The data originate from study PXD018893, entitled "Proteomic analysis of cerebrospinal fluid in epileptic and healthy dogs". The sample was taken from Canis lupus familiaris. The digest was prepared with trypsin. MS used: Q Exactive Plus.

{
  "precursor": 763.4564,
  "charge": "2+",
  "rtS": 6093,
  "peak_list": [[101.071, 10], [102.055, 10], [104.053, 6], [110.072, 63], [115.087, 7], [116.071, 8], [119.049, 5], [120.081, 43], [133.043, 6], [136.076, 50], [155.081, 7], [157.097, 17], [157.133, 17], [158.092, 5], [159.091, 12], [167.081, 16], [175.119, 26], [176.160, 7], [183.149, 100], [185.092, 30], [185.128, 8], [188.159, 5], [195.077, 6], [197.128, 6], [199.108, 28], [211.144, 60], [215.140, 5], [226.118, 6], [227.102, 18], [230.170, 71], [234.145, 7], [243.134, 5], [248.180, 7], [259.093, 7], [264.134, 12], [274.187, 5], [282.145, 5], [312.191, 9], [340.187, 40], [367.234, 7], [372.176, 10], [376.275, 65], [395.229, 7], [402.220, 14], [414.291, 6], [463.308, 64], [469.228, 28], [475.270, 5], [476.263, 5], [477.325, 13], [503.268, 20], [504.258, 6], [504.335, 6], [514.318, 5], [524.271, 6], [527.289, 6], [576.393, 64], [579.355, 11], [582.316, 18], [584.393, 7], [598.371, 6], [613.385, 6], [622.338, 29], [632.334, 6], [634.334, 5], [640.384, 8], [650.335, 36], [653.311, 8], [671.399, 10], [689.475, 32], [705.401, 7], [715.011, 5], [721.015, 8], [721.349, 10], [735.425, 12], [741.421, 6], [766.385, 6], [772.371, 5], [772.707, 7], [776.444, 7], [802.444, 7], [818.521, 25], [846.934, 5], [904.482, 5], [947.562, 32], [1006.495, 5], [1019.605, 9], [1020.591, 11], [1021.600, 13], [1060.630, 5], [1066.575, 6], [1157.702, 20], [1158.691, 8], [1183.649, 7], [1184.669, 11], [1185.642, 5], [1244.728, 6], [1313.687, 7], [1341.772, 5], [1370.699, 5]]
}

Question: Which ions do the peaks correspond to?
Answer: 376.275 (y1 +K(tmt)) | 463.308 (y2 +S) | 576.393 (y3 +I) | 689.475 (y4 +I) | 818.521 (y5 +E) | 947.562 (y6 +E) | 1157.702 (y8 +PI) | 1244.728 (y9 +S) | 1341.772 (y10 +P) | 671.399 (y10 2+) | 185.128 (b2 +AL) | 579.355 (b6) | 157.133 (a2) | 264.134 (internal PSP-H2O) | 282.145 (internal PSP) | 340.187 (internal PIE) | 372.176 (internal IEE) | 395.229 (internal LPSP) | 469.228 (internal PIEE) | 524.271 (internal PSPIE) | 582.316 (internal PIEEI) | 653.311 (internal PSPIEE) | 102.055 (immonium E) | 230.170 (cleaved tag)

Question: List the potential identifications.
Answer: ALPSPIEEIISK(tmt)
ID confidence: almost certain

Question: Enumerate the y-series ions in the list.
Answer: y1, y2, y3, y4, y5, y6, y8, y9 and y10.

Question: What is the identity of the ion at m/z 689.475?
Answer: m/z 689.475 is identified as y4, representing the last 4 residues (IISK), charge 1+.

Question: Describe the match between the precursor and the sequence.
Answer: The deviation from the calculated m/z of 763.4556 is +1.1 ppm.

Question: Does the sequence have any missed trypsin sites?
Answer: Zero missed sites.